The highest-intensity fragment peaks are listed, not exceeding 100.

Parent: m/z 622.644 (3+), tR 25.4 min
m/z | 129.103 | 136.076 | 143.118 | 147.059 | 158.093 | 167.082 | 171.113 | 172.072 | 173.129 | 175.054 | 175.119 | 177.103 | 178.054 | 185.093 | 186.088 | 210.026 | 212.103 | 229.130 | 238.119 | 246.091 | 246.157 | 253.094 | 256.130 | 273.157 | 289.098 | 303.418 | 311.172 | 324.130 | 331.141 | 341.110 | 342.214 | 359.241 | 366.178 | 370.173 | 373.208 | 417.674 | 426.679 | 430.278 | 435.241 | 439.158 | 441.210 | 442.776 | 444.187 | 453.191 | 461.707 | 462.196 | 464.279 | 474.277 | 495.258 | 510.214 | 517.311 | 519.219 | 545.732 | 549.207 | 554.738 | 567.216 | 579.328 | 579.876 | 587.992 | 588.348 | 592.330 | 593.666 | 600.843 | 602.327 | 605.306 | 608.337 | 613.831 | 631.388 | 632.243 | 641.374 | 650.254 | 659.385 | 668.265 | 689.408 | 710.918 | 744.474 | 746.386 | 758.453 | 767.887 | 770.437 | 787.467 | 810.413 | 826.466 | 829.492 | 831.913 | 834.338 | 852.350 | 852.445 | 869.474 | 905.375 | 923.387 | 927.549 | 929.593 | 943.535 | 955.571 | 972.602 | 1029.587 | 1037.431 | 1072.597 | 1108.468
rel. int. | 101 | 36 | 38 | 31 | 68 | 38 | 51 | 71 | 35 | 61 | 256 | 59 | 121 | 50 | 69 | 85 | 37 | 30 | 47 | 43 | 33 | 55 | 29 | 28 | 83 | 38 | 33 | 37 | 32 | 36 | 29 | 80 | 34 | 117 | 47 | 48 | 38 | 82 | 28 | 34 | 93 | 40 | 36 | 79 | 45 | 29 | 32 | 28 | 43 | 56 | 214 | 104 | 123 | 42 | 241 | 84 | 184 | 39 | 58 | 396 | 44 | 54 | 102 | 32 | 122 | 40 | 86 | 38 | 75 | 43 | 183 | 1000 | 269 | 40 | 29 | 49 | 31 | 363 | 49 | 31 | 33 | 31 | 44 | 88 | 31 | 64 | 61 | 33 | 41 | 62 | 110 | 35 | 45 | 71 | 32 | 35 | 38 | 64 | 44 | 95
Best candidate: EGHDGATPSANAVAASALAR (high)
Modifications: none
Theoretical neutral mass: 1864.9028 Da
Share of listed intensity explained: 65%
Backbone bonds with an ion: 15 of 19
Taxon: Candidatus Nitrospira
Neutral mass: 1864.910 Da
Marked peaks: int. AV-CO 143.118 | y1-NH3 158.093 | int. PS-H2O 167.082 | int. AV 171.113 | y1 175.119 | int. PS 185.093 | int. AN 186.088 | y2-NH3 229.130 | int. PSA-H2O 238.119 | y2 246.157 | int. HD 253.094 | int. PSA 256.130 | b3 324.130 | y3-NH3 342.214 | y3 359.241 | int. PSAN 370.173 | b9-H2O 2+ 417.674 | b9 2+ 426.679 | y4 430.278 | b4 439.158 | int. PSANA 441.210 | b10-H2O 2+ 453.191 | b10 2+ 462.196 | b11-H2O 2+ 510.214 | y5 517.311 | b11 2+ 519.219 | b12-H2O 2+ 545.732 | b6-H2O 549.207 | b12 2+ 554.738 | b6 567.216 | y6 588.348 | y7-H2O 641.374 | b7-H2O 650.254 | y7 659.385 | b7 668.265 | y8 758.453 | y9 829.492 | y18-NH3 2+ 831.913 | b9-H2O 834.338 | b9 852.350 | b10-H2O 905.375 | b10 923.387 | y10 943.535 | b11 1037.431 | b12 1108.468

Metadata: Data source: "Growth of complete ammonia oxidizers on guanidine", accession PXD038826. Source species: Candidatus Nitrospira inopinata. Enzyme: trypsin. Instrument: Q Exactive HF, HCD.